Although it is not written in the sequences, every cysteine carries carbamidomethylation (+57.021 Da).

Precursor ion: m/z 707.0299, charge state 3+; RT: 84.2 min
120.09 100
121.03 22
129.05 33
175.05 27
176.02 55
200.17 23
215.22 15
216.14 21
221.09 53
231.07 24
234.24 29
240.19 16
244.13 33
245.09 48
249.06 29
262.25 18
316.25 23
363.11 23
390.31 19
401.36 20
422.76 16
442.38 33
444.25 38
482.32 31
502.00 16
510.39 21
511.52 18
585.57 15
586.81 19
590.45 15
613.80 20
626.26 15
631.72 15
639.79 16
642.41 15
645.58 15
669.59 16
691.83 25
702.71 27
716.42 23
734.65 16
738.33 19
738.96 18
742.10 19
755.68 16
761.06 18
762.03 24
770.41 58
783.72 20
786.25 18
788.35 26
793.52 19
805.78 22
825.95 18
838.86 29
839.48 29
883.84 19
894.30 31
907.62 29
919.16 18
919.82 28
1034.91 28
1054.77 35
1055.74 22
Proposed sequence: FTNFAGVNTLFNALNNHPK
Posterior probability: 99%
Modifications: none
Monoisotopic mass: 2118.0647 Da
Mass error: +1.5 ppm
Backbone bonds with an ion: 9 of 18
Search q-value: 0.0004
Order taken from the database: F1-T2, G6-V7, N8-L10, A13-H17, P18-K19
Peak assignments: imm. F at 120.09 | y1-H2O at 129.05 | a2 at 221.09 | b2-H2O at 231.07 | y2 at 244.13 | b2 at 249.06 | b3 at 363.11 | b4 at 510.39 | y12++ at 691.83 | y14++ at 770.41 | y7 at 793.52 | y15++ at 805.78 | y8 at 907.62 | y9 at 1054.77 | y9 M+1 at 1055.74

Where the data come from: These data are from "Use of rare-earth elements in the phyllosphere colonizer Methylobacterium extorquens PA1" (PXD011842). The sample originates from Methylorubrum extorquens PA1. Conditions of this sample: strain: PA1; material: bacterial cells. The peptides result from digestion with trypsin. Mass spectrometer: Orbitrap Fusion. Fragmentation method: HCD. MS2 resolution: low (0.5 m/z tolerance).